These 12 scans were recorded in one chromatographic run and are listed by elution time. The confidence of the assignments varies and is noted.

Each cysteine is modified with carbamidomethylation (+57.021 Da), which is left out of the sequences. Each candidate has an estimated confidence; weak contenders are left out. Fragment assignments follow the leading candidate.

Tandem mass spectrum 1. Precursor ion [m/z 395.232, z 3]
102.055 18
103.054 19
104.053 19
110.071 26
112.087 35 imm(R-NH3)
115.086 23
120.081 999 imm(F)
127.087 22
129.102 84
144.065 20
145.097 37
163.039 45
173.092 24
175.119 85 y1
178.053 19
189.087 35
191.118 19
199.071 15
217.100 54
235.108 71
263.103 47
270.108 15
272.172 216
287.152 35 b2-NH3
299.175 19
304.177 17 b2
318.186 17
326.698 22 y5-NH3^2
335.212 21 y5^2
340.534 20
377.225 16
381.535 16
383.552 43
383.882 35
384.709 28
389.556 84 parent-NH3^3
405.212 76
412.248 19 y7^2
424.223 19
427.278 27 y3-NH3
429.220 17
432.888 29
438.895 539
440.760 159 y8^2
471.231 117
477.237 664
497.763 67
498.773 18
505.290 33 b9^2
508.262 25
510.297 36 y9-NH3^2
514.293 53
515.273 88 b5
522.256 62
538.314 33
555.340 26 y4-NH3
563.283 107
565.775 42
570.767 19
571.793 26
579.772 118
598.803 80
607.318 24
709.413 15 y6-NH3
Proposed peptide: FRGPGPQLRR [very likely]
Molecular formula: C52H86N20O12
Matched intensity: 35%
Cleavages seen: 4 of 9
Protein match: Chromogranin-A (CHGA, P10645)
Residues: 383-392
Species: Homo sapiens
Residues the ladder does not order: F1-R2, P4-G5, P6-R9

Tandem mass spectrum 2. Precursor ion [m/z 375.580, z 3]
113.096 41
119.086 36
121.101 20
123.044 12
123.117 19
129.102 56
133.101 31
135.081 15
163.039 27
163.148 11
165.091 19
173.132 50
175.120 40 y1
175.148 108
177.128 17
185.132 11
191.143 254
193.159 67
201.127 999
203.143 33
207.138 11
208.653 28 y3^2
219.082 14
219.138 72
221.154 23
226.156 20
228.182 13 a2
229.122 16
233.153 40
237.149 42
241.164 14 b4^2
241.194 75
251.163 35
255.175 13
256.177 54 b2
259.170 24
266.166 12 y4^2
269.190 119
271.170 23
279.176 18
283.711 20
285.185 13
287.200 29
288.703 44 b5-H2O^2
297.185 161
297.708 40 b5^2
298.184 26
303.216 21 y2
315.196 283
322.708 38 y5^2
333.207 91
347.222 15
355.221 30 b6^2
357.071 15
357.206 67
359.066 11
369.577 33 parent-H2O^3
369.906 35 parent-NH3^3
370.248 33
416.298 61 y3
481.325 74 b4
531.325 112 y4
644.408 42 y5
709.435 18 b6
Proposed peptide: RVPKLDLKR [near certain]
Molecular formula: C50H93N17O12
Matched intensity: 18%
Cleavages seen: 6 of 8
Protein match: Secretogranin-1 (CHGB, P05060)
Residues: 591-599
Species: Homo sapiens
Residues the ladder does not order: R1-V2, P3-K4

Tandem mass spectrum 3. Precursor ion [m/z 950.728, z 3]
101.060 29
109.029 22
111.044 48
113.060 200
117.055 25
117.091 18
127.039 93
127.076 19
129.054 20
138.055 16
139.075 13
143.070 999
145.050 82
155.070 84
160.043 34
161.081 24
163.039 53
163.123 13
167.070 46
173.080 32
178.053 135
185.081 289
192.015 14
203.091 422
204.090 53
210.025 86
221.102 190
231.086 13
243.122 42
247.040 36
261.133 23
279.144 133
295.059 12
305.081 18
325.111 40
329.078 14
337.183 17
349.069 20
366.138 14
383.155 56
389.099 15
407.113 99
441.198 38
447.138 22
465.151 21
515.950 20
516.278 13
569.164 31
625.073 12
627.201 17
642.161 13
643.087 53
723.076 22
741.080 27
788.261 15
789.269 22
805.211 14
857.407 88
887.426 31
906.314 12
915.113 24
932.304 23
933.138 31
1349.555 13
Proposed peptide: none found

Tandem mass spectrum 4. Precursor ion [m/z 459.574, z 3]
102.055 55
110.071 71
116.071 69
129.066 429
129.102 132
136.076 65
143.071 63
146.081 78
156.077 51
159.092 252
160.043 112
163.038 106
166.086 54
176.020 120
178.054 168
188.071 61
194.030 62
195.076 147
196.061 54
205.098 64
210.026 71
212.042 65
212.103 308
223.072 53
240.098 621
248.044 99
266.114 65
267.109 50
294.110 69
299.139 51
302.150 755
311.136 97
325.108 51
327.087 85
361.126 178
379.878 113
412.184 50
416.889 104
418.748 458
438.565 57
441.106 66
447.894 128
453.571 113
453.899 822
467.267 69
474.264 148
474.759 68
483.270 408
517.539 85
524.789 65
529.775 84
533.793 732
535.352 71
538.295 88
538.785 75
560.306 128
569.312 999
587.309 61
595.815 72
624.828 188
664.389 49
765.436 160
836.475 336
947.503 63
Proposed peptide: no peptide assigned

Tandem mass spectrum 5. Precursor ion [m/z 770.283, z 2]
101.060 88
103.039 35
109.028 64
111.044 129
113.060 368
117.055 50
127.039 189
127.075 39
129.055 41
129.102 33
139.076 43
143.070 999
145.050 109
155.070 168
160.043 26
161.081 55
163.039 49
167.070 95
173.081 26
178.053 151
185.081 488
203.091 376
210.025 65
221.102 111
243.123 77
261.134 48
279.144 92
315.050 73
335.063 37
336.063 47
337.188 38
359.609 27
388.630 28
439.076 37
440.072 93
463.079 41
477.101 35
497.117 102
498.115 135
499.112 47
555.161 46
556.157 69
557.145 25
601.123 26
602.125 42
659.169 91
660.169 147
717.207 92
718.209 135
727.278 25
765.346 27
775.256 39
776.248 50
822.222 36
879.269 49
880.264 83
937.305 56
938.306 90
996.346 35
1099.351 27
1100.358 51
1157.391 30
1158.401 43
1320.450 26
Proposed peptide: no peptide assigned

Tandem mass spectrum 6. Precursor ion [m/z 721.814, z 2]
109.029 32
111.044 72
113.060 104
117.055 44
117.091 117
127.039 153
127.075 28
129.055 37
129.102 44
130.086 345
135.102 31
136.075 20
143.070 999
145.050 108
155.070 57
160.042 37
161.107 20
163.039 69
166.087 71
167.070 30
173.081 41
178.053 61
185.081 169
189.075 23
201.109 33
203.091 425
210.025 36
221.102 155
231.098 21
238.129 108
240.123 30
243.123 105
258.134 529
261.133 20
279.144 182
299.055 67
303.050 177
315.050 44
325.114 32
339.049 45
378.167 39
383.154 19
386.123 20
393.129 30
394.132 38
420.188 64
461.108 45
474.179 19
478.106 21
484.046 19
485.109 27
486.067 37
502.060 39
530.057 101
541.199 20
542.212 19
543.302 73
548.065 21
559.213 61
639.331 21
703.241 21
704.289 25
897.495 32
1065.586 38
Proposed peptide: unknown

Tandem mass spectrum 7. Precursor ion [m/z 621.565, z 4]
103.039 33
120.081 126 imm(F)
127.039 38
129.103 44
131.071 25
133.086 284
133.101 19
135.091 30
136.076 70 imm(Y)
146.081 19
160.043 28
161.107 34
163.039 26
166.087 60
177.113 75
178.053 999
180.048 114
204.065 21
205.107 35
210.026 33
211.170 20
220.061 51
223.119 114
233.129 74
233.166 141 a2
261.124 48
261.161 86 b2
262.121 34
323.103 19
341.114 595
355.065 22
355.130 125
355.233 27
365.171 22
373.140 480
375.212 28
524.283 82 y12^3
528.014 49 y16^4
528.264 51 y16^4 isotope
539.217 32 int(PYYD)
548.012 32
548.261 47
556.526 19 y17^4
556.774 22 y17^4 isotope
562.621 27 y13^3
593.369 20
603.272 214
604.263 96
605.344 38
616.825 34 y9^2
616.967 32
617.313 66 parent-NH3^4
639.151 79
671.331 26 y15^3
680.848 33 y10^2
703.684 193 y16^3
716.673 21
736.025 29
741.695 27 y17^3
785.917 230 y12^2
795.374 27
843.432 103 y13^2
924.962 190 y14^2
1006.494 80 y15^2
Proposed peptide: LFNPYYDPLQWKSSHFERR [very likely]
Molecular formula: C117H163N31O30
Matched intensity: 29%
Cleavages seen: 8 of 18
Protein match: Secretogranin-1 (CHGB, P05060)
Residues: 521-539
Species: Homo sapiens
Residues the ladder does not order: L1-F2, P8-L9, W11-R19

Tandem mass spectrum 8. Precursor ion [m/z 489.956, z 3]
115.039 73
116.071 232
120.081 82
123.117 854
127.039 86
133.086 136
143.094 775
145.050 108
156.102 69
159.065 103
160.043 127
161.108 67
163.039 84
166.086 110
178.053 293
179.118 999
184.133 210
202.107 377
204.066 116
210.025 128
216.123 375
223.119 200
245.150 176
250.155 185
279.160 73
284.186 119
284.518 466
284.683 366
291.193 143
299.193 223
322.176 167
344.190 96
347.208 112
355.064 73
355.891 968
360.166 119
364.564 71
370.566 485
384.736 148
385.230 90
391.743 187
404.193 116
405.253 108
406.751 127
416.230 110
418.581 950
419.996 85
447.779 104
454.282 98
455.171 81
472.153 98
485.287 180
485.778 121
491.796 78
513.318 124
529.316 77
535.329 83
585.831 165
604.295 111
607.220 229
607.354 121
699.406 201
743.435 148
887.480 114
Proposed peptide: unknown

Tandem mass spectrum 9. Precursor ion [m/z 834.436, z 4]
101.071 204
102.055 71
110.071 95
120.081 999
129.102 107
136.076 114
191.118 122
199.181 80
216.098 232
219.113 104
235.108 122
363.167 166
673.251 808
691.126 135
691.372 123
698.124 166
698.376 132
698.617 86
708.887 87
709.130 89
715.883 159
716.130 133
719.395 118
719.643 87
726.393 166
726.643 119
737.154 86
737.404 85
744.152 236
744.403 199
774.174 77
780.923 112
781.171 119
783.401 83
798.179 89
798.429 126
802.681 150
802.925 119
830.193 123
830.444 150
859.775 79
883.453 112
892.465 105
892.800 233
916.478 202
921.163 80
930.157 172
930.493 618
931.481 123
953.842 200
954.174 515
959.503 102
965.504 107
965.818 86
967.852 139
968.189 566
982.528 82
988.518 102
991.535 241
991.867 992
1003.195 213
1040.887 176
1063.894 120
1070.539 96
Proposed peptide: unknown

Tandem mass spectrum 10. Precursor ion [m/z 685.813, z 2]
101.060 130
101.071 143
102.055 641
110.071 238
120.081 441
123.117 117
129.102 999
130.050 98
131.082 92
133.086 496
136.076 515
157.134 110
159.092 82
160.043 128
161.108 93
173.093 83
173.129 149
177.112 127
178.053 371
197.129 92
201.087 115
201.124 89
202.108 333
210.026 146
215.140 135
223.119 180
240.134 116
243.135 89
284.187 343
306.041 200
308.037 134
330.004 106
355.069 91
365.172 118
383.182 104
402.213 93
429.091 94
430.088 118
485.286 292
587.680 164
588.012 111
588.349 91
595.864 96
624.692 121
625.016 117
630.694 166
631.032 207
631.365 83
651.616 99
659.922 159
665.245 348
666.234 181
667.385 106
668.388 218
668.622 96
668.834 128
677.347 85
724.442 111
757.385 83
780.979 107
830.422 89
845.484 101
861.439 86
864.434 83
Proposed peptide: unassigned

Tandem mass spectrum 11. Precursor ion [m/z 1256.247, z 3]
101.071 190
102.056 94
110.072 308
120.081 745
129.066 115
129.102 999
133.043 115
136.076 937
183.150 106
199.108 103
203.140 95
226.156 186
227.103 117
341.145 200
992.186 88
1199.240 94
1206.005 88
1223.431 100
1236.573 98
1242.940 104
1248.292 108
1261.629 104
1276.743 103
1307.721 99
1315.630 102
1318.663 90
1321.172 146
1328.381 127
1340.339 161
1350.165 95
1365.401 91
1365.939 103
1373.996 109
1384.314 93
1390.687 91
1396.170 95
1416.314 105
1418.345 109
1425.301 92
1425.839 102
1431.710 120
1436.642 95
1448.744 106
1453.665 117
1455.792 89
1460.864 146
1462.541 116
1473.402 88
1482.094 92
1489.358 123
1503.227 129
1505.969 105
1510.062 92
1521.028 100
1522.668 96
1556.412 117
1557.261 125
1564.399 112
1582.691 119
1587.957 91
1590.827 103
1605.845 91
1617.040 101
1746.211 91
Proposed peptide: unassigned

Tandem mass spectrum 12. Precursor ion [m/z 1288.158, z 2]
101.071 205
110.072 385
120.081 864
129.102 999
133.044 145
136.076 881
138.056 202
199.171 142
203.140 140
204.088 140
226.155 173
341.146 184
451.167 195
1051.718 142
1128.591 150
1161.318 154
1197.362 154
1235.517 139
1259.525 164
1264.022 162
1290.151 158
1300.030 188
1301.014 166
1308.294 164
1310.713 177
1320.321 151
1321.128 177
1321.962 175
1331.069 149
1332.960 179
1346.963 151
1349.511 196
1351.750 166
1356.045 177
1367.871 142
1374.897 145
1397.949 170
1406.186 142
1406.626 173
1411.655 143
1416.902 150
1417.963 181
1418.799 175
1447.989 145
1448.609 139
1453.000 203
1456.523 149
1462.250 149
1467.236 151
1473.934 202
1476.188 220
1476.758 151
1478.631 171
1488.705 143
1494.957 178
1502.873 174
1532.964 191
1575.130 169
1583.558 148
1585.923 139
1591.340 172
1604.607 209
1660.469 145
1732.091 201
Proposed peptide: no confident match

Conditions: Sample organism: Homo sapiens. Lysates: urea lysis, methanol/chloroform peptide extraction; supernatants acidified. Reduction/alkylation, Oasis HLB SPE. Nano-LC C18 (Poroshell 50 cm), 95 min gradient, Orbitrap Exploris 480 DDA, stepped HCD. Enzyme: none (no digestion step). For these measurements the instrument was Orbitrap Exploris 480.